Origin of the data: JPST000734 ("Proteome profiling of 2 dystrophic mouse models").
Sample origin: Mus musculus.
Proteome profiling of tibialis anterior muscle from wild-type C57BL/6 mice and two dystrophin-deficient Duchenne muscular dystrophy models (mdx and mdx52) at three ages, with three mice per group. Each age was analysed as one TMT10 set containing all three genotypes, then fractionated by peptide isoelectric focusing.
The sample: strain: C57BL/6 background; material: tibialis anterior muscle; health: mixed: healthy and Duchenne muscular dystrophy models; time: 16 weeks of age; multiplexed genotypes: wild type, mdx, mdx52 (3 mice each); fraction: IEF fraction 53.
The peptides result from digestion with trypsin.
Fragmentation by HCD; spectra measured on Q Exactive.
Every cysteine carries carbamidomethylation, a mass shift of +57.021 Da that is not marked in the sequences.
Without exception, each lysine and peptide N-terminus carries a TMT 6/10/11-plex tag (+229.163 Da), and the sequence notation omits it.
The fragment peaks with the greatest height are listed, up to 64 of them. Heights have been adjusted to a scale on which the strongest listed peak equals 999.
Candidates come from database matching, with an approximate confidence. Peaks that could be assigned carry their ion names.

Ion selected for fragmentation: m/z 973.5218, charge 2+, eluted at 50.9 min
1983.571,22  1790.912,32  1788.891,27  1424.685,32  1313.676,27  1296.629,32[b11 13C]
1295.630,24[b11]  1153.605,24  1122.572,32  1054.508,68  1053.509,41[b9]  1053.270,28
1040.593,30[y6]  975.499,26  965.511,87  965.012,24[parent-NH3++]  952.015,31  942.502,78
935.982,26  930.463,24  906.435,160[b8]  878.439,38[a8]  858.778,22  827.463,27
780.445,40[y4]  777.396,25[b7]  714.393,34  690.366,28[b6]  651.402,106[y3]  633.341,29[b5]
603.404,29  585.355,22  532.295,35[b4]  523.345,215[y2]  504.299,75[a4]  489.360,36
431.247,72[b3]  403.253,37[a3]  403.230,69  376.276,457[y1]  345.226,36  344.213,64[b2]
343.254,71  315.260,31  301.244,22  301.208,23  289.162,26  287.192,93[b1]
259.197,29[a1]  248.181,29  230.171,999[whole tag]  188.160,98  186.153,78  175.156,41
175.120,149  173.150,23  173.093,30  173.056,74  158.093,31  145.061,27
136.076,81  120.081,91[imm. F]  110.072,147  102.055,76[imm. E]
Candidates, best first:
1) GGSTTGSQ(deam)FLEQFK (99%)
Modified residues: deamidation on Q8; Formula: C81[13C]8H138N18[15N]2O28; Theoretical neutral mass: 1945.0199 Da; Mass error: +4.7 ppm; Intensity explained: 61%; Bonds covered: 13 of 13; Precursor neutral mass: 1945.029 Da